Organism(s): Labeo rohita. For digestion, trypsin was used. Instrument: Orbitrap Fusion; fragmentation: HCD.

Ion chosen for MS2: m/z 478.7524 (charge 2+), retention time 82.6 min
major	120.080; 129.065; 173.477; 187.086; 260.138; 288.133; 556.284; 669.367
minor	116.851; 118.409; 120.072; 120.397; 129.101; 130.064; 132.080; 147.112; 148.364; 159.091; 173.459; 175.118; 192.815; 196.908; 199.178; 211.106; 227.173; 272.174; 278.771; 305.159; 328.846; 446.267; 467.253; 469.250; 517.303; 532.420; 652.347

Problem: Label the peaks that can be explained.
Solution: 120.08 (Imm-F); 159.09 (Imm-W); 175.12 (y1+); 260.14 (a2+); 288.13 (b2+); 305.16 (y2-NH3+); 469.25 (y3+); 556.28 (y4+); 652.35 (y5-NH3+); 669.37 (y5+)

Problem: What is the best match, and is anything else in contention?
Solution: TWISFFR
Match probability: 95%

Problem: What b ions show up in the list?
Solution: b2.

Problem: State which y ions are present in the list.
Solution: y1, y3, y4 and y5.

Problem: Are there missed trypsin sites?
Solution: None present.

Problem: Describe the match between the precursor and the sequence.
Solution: That is an error of -1.4 ppm, since the calculated m/z is 478.7531.